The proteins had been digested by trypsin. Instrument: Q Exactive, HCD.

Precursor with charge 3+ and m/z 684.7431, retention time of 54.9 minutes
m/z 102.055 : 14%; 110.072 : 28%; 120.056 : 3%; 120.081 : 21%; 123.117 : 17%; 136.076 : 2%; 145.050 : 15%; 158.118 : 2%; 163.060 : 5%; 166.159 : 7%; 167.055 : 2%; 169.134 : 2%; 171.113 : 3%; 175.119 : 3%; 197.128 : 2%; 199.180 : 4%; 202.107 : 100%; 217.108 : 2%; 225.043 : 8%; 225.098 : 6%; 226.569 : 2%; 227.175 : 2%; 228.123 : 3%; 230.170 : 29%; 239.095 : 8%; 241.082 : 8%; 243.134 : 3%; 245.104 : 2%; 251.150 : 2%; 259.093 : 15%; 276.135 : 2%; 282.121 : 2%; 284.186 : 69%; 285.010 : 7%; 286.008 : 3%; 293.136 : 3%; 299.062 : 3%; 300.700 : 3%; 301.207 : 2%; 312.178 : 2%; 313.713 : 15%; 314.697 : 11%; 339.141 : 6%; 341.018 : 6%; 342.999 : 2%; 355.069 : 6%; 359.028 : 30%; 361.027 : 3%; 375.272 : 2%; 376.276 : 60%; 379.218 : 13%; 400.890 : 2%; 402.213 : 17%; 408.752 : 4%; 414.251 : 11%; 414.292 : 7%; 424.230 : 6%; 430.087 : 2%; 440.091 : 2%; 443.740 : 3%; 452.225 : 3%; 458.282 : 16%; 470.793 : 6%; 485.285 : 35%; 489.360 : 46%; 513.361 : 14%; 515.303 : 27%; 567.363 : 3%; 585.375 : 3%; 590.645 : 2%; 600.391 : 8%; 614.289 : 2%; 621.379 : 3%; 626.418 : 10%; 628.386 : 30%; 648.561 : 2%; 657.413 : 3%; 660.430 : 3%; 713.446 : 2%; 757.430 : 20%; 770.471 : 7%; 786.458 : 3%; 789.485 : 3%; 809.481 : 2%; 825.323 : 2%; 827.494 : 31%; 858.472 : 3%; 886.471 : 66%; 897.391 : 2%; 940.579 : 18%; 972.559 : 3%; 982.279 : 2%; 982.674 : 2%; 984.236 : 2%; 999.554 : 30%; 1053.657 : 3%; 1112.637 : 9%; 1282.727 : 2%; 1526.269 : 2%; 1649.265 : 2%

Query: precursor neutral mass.
It comes to 2051.207 Da, via (m/z − 1.00728) × 3.

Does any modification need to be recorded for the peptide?
Yes. On the peptide: a TMT 6/10/11-plex tag on the N-terminus, succinylation on K1 and a TMT 6/10/11-plex tag on K14.

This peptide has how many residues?
14 residues in total.

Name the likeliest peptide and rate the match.
[TMT6plex]-K[Succinyl]GLEELLIGGSHLK[TMT6plex]
Estimated probability: 90%

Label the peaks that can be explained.
102.055 = imm E, 110.072 = imm H, 171.113 = internal GL, 199.180 = internal LL-CO, 225.098 = internal SH, 227.175 = internal LL, 230.170 = cleaved tag, 241.082 = internal EE-H2O, 243.134 = internal LE, 251.150 = internal HL, 259.093 = internal EE, 282.121 = internal GSH, 313.713 = y(3)++, 314.697 = b(3)++, 339.141 = internal GGSH, 376.276 = y(1)+, 379.218 = b(4)++, 414.251 = y(6)++, 443.740 = b(5)++, 458.282 = b(1)+, 470.793 = y(7)++, 489.360 = y(2)+, 515.303 = b(2)+, 600.391 = a(3)+, 626.418 = y(3)+, 628.386 = b(3)+, 713.446 = y(4)+, 757.430 = b(4)+, 770.471 = y(5)+, 809.481 = y(6)-H2O+, 827.494 = y(6)+, 858.472 = a(5)+, 886.471 = b(5)+, 940.579 = y(7)+, 999.554 = b(6)+, 1053.657 = y(8)+, 1112.637 = b(7)+

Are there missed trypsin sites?
It has none.